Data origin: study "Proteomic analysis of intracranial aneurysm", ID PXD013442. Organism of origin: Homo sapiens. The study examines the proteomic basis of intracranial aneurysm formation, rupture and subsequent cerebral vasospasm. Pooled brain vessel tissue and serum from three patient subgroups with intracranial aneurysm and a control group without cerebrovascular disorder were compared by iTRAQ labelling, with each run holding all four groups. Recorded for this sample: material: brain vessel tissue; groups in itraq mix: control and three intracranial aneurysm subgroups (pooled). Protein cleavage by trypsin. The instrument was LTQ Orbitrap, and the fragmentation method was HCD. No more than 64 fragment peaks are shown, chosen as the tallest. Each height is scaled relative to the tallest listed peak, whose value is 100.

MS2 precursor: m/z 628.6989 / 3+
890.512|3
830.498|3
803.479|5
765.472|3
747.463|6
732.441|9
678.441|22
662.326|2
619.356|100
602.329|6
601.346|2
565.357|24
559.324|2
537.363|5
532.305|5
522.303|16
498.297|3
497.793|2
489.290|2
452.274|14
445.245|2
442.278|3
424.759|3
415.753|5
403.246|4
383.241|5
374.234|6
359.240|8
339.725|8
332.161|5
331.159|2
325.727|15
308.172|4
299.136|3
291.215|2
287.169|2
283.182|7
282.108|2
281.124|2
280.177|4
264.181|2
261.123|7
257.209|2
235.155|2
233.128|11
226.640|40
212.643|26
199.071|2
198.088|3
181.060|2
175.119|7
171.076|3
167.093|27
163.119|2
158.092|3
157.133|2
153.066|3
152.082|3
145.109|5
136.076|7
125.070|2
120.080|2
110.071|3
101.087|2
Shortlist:
  [iTRAQ4plex]-IH[Carbamidomethyl]LISTQSAIPYALR: 0.75
  another sequence or form: 0.25
Measured neutral mass: 1883.075 Da
Matched peaks: imm H 110.071, imm Y 136.076, intact tag 145.109, y1-17 158.092, y1 175.119, b2^2 226.640, PY-28 internal 233.128, PY internal 261.123, H[Carbamidomethyl]L-28 internal 280.177, b3^2 283.182, H[Carbamidomethyl]L internal 308.172, PYA internal 332.161, b4^2 339.725, y3 359.240, b5-18^2 374.234, b5^2 383.241, b6-18^2 424.759, AIPY internal 445.245, b2 452.274, b7^2 497.793, b7^2 M+1 498.297, y4 522.303, b8-18^2 532.305, a3 537.363, b3 565.357, y5-17 602.329, y5 619.356, b4 678.441, y6 732.441, b5-18 747.463, b5 765.472, y7 803.479, y8 890.512